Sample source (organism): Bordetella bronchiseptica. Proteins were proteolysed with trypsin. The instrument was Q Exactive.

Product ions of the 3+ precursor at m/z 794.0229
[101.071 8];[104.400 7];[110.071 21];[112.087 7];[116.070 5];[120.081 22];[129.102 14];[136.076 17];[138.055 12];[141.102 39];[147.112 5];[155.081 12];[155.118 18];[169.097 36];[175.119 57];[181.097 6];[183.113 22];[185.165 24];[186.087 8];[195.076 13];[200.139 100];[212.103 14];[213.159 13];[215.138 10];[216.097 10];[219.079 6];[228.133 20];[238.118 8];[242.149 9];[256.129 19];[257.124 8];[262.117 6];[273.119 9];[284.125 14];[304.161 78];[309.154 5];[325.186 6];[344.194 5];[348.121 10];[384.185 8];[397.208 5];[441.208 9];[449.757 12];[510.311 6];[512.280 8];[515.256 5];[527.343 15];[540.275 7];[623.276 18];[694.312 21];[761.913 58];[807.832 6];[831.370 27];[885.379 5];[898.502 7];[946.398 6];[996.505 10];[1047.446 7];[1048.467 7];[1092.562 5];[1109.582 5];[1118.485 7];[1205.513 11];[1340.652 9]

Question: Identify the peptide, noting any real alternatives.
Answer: NLPASQGVFNM[+15.9949]SATDHAGFDER
Chance of being right: 0.99

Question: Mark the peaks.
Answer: 175.119: y1+ | 304.161: y2+ | 623.276: y5+ | 694.312: y6+ | 831.370: y7+ | 946.398: y8+ | 1047.446: y9+ | 1118.485: y10+ | 1205.513: y11+ | 885.379: y16++ | 228.133: b2+ | 325.186: b3+ | 200.139: a2+ | 141.102: int(PA-CO) | 169.097: int(PA) | 186.087: int(QG) | 216.097: int(SQ) | 238.118: int(PAS-H2O) | 256.129: int(PAS) | 262.117: int(FN) | 273.119: int(SQG) | 384.185: int(PASQ) | 441.208: int(PASQG) | 540.275: int(PASQGV) | 101.071: imm Q | 110.071: imm H | 112.087: imm R-NH3 | 120.081: imm F

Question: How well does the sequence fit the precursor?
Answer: The m/z should be 794.0256 in theory, so the error is -3.4 ppm.